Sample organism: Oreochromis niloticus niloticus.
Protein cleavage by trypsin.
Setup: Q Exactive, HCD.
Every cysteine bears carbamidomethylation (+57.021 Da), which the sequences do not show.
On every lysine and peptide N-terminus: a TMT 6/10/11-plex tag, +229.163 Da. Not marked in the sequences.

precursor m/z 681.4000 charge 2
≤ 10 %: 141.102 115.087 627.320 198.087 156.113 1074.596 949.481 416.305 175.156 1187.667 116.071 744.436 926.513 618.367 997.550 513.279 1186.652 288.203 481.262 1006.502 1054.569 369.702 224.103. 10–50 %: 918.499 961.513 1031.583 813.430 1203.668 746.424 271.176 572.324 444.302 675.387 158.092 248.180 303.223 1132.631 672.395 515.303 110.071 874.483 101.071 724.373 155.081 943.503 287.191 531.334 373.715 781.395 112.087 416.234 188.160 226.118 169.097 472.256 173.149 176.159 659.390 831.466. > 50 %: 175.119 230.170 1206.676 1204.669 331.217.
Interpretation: TISSGAQSILR (high, 99%)
Modifications: only the fixed ones
Elemental formula: C55[13C]4H105N16[15N]O19
Precursor mass error: -1.7 ppm
Matched intensity: 52%
Source protein: Alpha-galactosidase (NAGA, A0A669EQ22)
Taxon: Oreochromis niloticus
Ion assignments: 175.119 is y1; 288.203 is y2; 744.436 is y7; 831.466 is y8; 416.234 is y8^2; 918.499 is y9; 1031.583 is y10; 331.217 is b1; 444.302 is b2; 531.334 is b3; 618.367 is b4; 675.387 is b5; 746.424 is b6; 874.483 is b7; 961.513 is b8; 1074.596 is b9; 158.092 is y1-NH3; 271.176 is y2-NH3; 943.503 is b8-H2O; 303.223 is a1; 416.305 is a2; 672.395 is prec-H2O^2; 101.071 is immonium Q; 112.087 is immonium R-NH3; 230.170 is tag ion